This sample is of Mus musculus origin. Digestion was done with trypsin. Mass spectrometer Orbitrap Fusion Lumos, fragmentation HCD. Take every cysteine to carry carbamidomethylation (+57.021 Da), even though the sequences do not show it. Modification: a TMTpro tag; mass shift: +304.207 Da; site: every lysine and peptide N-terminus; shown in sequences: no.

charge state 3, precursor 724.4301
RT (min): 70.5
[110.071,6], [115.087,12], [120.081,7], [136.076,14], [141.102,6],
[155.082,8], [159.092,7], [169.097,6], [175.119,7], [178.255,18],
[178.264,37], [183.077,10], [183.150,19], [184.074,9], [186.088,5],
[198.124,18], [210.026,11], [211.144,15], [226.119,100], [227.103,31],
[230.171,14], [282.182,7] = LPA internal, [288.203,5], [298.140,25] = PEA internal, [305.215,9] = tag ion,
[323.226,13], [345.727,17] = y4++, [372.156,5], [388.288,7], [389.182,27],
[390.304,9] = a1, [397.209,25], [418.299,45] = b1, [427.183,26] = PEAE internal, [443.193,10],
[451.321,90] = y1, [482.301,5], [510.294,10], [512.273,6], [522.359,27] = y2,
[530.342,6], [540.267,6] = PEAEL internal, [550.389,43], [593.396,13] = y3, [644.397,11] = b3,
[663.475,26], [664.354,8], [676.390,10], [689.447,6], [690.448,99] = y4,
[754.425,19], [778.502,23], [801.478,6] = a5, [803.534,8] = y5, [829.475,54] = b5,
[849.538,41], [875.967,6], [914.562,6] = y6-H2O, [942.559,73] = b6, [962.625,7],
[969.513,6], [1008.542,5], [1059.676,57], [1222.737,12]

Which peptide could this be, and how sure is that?
LPEGQLPEAELPAAK
Reliability: 0.90

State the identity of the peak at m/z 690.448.
The m/z 690.448 peak is y4, meaning the last 4 residues (PAAK), charge 1+.

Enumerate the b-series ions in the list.
b1, b3, b5 and b6.

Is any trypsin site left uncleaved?
Zero missed sites.

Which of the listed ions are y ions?
y1, y2, y3, y4 and y5.